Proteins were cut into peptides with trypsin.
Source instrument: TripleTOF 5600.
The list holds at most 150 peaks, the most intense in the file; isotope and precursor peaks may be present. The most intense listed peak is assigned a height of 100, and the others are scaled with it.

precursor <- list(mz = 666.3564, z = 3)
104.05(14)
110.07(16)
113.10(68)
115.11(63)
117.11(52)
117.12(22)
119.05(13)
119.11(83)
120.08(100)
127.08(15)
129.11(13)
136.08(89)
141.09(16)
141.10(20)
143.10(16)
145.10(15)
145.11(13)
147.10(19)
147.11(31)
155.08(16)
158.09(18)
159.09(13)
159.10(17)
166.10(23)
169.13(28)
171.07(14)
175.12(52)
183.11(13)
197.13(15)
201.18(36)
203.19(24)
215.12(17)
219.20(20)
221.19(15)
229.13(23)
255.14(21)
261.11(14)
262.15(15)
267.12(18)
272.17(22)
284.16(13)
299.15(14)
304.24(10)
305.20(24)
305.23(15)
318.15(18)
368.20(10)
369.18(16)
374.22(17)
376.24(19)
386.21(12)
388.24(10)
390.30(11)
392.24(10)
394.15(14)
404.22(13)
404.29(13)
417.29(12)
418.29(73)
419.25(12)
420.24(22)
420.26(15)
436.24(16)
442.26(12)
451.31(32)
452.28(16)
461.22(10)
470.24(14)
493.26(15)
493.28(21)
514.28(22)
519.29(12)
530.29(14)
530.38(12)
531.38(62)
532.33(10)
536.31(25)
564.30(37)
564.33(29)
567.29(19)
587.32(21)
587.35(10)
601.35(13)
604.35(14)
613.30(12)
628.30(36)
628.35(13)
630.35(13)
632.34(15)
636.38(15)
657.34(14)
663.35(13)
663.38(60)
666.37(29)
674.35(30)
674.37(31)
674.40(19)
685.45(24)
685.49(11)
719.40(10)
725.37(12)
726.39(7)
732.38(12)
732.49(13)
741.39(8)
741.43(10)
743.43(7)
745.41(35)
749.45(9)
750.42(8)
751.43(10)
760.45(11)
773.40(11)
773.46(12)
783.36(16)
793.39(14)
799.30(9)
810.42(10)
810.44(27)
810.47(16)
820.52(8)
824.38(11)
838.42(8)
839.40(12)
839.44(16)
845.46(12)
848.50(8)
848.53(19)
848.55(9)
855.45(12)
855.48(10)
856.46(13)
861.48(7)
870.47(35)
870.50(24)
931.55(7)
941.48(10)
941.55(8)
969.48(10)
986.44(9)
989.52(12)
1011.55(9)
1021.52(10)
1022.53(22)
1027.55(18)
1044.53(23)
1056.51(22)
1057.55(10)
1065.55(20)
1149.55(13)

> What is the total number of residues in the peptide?
It has 14 residues.

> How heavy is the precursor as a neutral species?
A neutral mass of 1996.047 Da follows from (m/z − 1.00728) × 3.

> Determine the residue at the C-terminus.
Residue: arginine (R).

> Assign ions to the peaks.
104.05 = imm. M, 113.10 = tag reporter, 115.11 = tag reporter, 117.11 = tag reporter, 117.12 = tag reporter, 119.11 = tag reporter, 136.08 = imm. Y, 158.09 = y1-NH3, 175.12 = y1, 255.14 = y2-NH3, 272.17 = y2, 368.20 = y3-H2O, 369.18 = y3-NH3, 386.21 = y3, 390.30 = a1, 418.29 = b1, 514.28 = y4, 531.38 = b2, 628.30 = y5, 685.45 = b4, 741.39 = y6, 820.52 = a5, 838.42 = y7-NH3, 848.53 = b5, 855.45 = y7, 856.46 = y7 iso1, 1149.55 = y9

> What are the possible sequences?
[iTRAQ8plex]-LLPGYYMNLNQNPR
Chance of being right: 99%
Close rivals: nothing close

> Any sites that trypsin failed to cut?
No site was missed.

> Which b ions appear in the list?
b1, b2, b4 and b5.